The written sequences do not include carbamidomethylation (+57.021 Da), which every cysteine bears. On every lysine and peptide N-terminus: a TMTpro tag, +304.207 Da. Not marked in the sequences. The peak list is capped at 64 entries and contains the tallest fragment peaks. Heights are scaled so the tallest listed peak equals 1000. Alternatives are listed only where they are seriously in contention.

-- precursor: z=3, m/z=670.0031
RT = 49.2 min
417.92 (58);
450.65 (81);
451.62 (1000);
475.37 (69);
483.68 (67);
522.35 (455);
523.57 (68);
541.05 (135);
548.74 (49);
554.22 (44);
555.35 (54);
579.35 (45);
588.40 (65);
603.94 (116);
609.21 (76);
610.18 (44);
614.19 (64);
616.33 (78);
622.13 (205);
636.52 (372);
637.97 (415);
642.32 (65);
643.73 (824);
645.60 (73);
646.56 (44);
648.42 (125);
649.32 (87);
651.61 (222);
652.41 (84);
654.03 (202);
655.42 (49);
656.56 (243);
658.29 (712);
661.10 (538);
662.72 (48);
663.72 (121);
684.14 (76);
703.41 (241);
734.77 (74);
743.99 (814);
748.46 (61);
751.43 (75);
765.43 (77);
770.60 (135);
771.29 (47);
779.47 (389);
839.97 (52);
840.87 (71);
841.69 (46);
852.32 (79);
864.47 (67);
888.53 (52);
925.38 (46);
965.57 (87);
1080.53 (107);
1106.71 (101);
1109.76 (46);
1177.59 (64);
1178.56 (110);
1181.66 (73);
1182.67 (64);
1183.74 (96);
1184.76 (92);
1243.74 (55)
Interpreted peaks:
451.62,y1
651.61,y3
765.43,y4
658.29,y9(2+)
579.35,b2
965.57,b6
1080.53,b7
541.05,b7(2+)
1243.74,b8
743.99,b10(2+)
779.47,b11(2+)
770.60,b11-H2O(2+)
522.35,y2 or y6(2+)
Top candidate: CNDSALDYNEAK (prob. 0.99)
Calculated monoisotopic mass: 2006.9865 Da; Error: +0.5 ppm; Matched intensity: 41%; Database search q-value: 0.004; Observed mass: 2006.987 Da; Specificity: one end was not made by the enzyme

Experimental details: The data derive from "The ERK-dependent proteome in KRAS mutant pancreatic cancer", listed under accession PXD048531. The sample material stems from Homo sapiens. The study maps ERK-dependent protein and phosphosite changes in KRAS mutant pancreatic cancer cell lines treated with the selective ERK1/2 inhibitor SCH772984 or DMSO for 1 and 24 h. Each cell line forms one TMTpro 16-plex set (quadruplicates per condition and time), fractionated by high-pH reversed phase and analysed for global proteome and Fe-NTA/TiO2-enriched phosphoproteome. Sample conditions: material: cultured cells; health: pancreatic ductal adenocarcinoma (KRAS mutant); extract: total peptides (global proteome); multiplexed conditions: SCH772984 1 uM vs vehicle (DMSO), 1 h and 24 h; fraction: 8. Proteins were cut into peptides with trypsin. Setup: Orbitrap Fusion Lumos, CID. The fragment scans are low resolution (about ±0.5 m/z).